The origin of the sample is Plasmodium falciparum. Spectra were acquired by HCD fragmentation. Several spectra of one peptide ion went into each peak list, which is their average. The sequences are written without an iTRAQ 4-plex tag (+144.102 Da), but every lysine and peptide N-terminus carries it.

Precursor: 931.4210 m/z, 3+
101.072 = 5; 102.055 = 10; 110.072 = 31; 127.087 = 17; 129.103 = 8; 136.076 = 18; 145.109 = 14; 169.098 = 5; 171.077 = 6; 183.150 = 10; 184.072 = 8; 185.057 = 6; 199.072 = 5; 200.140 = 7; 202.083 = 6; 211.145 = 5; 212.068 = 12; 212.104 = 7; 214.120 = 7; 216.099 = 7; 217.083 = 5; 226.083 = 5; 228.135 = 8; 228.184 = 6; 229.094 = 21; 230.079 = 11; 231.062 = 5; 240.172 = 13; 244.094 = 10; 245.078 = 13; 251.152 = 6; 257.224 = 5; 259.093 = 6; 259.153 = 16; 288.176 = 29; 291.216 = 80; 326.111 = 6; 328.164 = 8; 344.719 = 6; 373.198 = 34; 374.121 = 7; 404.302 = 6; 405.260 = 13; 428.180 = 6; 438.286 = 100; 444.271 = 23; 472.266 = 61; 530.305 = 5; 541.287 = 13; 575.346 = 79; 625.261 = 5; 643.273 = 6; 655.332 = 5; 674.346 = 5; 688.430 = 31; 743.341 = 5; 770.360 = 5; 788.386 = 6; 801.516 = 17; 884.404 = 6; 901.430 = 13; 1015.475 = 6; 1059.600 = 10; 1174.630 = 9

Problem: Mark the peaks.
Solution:
* 291.216 = y(1)
* 438.286 = y(2)
* 575.346 = y(3)
* 288.176 = y(3)²⁺
* 688.430 = y(4)
* 344.719 = y(4)²⁺
* 801.516 = y(5)
* 1059.600 = y(7)
* 530.305 = y(7)²⁺
* 1174.630 = y(8)
* 259.153 = b(1)
* 373.198 = b(2)
* 472.266 = b(3)
* 901.430 = b(7)
* 1015.475 = b(8)
* 541.287 = b(4)-H2O
* 655.332 = b(5)-H2O
* 770.360 = b(6)-NH3
* 884.404 = b(7)-NH3
* 444.271 = a(3)
* 184.072 = SN-H2O internal
* 202.083 = SN internal
* 214.120 = NV internal
* 216.099 = NE-CO internal
* 217.083 = ED-CO internal
* 226.083 = NE-H2O internal
* 229.094 = NN internal
* 231.062 = DD internal
* 244.094 = NE internal
* 245.078 = ED internal
* 251.152 = LH internal
* 259.093 = EE internal
* 374.121 = EDE internal
* 102.055 = imm E
* 110.072 = imm H
* 145.109 = whole tag

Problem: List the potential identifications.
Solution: NNVSNNNNEDDDEDEELLHFK
Chance of being right: 0.99

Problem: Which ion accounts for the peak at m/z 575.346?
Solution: m/z 575.346, ion y(3), the last 3 residues (HFK), charge 1+.

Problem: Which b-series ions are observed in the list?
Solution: b1, b2, b3, b7 and b8.

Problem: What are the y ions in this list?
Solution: y1, y2, y3, y4, y5, y7 and y8.